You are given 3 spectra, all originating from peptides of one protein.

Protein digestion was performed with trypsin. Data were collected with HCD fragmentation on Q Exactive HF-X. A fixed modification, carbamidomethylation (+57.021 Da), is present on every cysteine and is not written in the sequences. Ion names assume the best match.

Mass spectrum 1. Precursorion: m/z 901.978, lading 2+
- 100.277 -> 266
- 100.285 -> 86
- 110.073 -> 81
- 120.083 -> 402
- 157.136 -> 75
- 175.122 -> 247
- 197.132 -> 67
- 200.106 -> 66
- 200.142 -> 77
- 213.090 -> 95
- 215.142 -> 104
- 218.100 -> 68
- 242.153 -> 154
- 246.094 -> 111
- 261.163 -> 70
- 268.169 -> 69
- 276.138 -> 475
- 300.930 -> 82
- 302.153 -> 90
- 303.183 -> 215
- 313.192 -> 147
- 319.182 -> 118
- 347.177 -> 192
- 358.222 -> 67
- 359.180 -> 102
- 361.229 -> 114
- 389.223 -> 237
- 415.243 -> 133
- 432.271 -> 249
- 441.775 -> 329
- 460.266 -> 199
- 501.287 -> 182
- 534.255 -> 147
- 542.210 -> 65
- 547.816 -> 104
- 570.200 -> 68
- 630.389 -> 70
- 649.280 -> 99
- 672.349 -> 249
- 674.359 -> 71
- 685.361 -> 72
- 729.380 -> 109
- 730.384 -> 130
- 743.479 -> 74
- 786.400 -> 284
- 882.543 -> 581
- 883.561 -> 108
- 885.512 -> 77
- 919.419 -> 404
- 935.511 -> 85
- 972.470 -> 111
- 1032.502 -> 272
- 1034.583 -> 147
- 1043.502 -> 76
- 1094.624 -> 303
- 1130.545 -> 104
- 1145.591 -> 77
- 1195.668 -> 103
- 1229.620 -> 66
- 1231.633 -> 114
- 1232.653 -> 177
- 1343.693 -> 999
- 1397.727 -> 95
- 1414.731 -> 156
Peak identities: 175.12 = y1, 534.26 = y4, 649.28 = y5, 919.42 = y8, 1032.50 = y9, 1145.59 = y10, 1343.69 = y12, 672.35 = y12++, 1414.73 = y13, 276.14 = b3, 389.22 = b4, 460.27 = b5, 1229.62 = y11-NH3, 361.23 = a4, 120.08 = Imm-F
Peptide call: GAFLAPTLLGNVDNNMR
Probability: 0.99
Probably co-isolated: NMITGAAQMDGGILVVSAADGPMPQTR [z=3] - 246.09 = b2, 359.18 = b3, 501.29 = y4, 729.38 = y6, 786.40 = y7, 972.47 = y9, 1043.50 = y10, 1130.55 = y11

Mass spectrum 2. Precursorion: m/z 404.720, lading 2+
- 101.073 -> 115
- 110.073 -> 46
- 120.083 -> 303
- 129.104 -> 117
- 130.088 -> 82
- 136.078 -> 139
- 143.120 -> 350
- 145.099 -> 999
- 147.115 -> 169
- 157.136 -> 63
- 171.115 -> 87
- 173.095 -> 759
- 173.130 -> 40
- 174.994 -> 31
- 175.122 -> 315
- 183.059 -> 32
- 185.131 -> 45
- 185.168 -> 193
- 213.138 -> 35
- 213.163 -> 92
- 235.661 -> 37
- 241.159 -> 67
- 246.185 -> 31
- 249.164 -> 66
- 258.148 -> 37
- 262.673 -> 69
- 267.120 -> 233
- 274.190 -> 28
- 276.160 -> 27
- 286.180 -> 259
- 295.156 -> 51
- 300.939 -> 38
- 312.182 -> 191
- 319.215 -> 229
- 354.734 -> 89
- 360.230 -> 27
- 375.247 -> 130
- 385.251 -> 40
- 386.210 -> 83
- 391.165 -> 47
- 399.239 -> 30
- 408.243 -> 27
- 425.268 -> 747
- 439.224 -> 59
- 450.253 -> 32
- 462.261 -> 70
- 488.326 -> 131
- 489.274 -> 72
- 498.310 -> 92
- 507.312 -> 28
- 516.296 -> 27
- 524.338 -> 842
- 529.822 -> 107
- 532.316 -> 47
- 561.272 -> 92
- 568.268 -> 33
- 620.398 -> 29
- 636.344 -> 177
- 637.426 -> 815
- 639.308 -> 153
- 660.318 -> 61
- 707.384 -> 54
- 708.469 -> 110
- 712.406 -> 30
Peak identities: 147.12 = y1, 246.19 = y2, 360.23 = y3, 489.27 = y4, 636.34 = y5, 707.38 = y6, 173.10 = b2, 129.10 = y1-H2O, 130.09 = y1-NH3, 145.10 = a2, 391.17 = internal-FEN, 120.08 = Imm-F
Peptide call: TAFENVK
Probability: 0.99
Probably co-isolated: TALVIHR [z=2] - 175.12 = y1, 286.18 = b3, 312.18 = y2, 385.25 = b4, 425.27 = y3, 524.34 = y4, 637.43 = y5

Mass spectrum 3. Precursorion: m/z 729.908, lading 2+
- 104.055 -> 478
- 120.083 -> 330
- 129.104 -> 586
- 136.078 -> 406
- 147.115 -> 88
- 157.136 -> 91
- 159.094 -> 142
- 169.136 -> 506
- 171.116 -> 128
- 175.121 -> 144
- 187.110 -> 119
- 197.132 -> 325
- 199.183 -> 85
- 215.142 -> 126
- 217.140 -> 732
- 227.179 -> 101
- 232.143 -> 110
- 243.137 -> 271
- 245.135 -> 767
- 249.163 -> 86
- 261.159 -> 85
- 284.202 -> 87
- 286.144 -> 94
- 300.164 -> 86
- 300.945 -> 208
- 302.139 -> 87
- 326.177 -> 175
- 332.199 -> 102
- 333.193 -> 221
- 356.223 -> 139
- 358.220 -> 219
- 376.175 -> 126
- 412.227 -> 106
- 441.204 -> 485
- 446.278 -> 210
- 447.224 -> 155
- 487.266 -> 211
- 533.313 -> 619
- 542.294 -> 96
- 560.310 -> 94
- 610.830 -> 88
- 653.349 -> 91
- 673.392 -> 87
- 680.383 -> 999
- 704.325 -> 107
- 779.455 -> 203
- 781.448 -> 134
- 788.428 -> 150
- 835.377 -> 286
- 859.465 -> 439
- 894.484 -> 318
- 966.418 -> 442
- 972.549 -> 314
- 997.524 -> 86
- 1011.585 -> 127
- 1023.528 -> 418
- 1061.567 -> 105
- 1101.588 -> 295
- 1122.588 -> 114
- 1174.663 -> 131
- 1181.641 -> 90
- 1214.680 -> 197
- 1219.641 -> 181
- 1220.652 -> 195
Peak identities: 147.12 = y1, 261.16 = y2, 332.20 = y3, 447.22 = y4, 560.31 = y5, 673.39 = y6, 788.43 = y7, 859.47 = y8, 972.55 = y9, 1101.59 = y10, 1214.68 = y11, 245.14 = b2, 358.22 = b3, 487.27 = b4, 129.10 = y1-H2O, 542.29 = y5-H2O, 217.14 = a2, 356.22 = internal-LLE, 104.06 = Imm-M
Peptide call: MLLEIADLIDANK
Probability: 0.99

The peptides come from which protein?
Putative aldehyde dehydrogenase AldA (BTBSAS_90104, A0A1D2JTI4, Brochothrix thermosphacta).

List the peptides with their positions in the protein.
MLLEIADLIDANK (73-85), TAFENVK (308-314), GAFLAPTLLGNVDNNMR (366-382).

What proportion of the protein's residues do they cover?
37 of 491 residues (8%).